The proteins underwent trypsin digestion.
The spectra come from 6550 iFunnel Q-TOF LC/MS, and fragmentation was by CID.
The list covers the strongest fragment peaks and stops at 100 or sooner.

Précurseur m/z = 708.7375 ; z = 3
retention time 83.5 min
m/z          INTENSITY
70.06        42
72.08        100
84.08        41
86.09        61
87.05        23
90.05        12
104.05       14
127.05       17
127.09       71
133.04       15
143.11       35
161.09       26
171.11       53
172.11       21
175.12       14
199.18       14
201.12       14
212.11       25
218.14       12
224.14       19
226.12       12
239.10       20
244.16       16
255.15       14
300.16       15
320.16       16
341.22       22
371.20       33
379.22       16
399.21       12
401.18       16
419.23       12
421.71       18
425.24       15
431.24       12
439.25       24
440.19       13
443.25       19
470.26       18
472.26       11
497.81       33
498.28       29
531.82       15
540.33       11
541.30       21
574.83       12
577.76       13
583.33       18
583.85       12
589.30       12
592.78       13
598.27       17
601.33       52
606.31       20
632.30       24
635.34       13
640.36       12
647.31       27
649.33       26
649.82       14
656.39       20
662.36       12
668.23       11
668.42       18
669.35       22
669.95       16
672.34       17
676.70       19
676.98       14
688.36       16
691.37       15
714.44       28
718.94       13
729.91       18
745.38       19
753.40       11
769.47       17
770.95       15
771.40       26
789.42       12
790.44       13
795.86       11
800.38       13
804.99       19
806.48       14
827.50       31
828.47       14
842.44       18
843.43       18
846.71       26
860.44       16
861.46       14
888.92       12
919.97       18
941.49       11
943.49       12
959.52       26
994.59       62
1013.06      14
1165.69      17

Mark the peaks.
immonium P 70.06
immonium V 72.08
immonium K-NH3 84.08
immonium L/I 86.09
b_2 171.11
y_2 244.16
b_3 300.16
b_4 371.20
int(VAFT) 419.23
b_5 470.26
y_9^2 497.81
b_6 541.30
y_10-NH3^2 574.83
y_6 656.39
b_7 688.36
y_13^2 718.94
y_7 769.47
b_8-H2O 771.40
b_8 789.42
b_9-H2O 842.44
b_9 860.44
b_10 959.52
y_9 994.59
y_19^2 1013.06
y_10 1165.69

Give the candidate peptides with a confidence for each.
VAEAVAFTAVK[Carbamyl]PQLLVEAPK (confidence 90%)

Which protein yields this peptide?
VOC domain-containing protein (L484_015849, W9RDZ4, Morus notabilis), residues 14 to 33.

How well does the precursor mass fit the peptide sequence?
Since the calculated m/z is 708.7403, the error works out to -3.9 ppm.

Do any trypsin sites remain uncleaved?
None were missed.

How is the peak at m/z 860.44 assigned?
Assignment for m/z 860.44: b_9, i.e. the first 9 residues (VAEAVAFTA), charge 1+.